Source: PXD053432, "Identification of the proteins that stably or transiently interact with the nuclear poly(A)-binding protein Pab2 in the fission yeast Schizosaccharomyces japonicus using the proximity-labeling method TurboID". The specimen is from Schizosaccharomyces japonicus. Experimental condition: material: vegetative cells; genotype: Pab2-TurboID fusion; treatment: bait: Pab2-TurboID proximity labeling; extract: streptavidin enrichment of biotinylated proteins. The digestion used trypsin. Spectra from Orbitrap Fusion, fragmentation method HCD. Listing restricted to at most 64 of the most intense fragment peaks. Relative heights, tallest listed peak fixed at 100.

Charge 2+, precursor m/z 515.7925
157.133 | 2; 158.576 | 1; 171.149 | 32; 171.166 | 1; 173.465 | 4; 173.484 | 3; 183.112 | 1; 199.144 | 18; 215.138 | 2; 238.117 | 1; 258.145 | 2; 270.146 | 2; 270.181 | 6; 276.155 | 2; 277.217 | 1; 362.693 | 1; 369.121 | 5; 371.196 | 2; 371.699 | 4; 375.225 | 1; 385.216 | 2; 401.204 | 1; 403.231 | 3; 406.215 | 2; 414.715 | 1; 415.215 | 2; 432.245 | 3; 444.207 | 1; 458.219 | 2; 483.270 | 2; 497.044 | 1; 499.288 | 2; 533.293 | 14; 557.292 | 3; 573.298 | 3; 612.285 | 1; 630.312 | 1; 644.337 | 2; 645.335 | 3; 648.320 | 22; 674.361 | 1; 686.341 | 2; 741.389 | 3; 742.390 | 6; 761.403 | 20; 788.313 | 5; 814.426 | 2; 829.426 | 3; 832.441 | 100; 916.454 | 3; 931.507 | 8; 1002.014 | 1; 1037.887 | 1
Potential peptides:
  VVAIDTGVEK	99%
Mods: none | Monoisotopic mass: 1029.5706 Da | Mass error: -0.2 ppm | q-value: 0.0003 | Neutral mass: 1029.570 Da
Peak identities: y2 +EK 276.155, y3 +V 375.225, y4 +G 432.245, y5 +T 533.293, y6 +D 648.320, y7 +I 761.403, y8 +A 832.441, y9 +V 931.507, b2 +VV 199.144, b3 +A 270.181, y2-18 258.145, y4-17 415.215, y6-18 630.312, y8-18 814.426, a2 171.149, internal AIDT 401.204